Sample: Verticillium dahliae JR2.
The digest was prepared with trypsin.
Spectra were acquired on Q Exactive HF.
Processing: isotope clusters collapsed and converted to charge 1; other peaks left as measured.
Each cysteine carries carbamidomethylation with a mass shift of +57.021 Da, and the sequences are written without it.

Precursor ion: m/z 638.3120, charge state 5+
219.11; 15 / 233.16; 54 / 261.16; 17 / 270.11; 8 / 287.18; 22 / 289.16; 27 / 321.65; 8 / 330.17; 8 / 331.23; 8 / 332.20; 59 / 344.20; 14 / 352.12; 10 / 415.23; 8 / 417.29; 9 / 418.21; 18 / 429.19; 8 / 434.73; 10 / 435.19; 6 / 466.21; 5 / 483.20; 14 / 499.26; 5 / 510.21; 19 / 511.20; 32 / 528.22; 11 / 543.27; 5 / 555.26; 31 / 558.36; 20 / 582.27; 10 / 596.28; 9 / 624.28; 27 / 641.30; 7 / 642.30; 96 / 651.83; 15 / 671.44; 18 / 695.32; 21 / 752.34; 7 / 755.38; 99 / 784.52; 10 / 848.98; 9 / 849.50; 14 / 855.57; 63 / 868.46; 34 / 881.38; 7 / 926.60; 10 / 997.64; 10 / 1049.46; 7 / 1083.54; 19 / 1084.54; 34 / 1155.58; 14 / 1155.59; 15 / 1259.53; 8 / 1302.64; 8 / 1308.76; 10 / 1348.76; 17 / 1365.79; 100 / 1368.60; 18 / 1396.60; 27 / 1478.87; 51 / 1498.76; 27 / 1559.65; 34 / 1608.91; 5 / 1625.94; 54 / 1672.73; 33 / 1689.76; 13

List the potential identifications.
QDFHIAGESYAGHYIPVFASEILSHENR
How sure: secure, 99%

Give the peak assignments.
755.38: y6
642.30: y5
868.46: y7
1084.54: y9
1559.65: b14-NH3
1672.73: b15-NH3
555.26: y4
289.16: y2
1498.76: y13
624.28: b5-NH3
1396.60: b13-NH3
695.32: b6-NH3
510.21: b4-H2O
418.21: y3
219.11: internal FA
651.83: y11^2
344.20: internal PVF
1155.58: y10
1689.76: b15
528.22: b4
434.73: y7^2
596.28: b16^3
1259.53: b12-NH3
1302.64: y11
321.65: y5^2
330.17: internal SEI
415.23: internal PVFA
429.19: internal YAGH
641.30: b5
881.38: b8-NH3
752.34: b7-NH3
435.19: internal FASE
499.26: y8^2

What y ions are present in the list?
y2, y3, y4, y5, y6, y7, y8, y9, y10, y11 and y13.

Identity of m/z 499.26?
At m/z 499.26 the ion is y8^2, which denotes the last 8 residues (EILSHENR), charge 2+.

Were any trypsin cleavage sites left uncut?
No.

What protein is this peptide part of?
Carboxypeptidase (BJF96_g1808, A0AA45AP72), residues 263 to 290 (not unique: other genes encoding it, 1).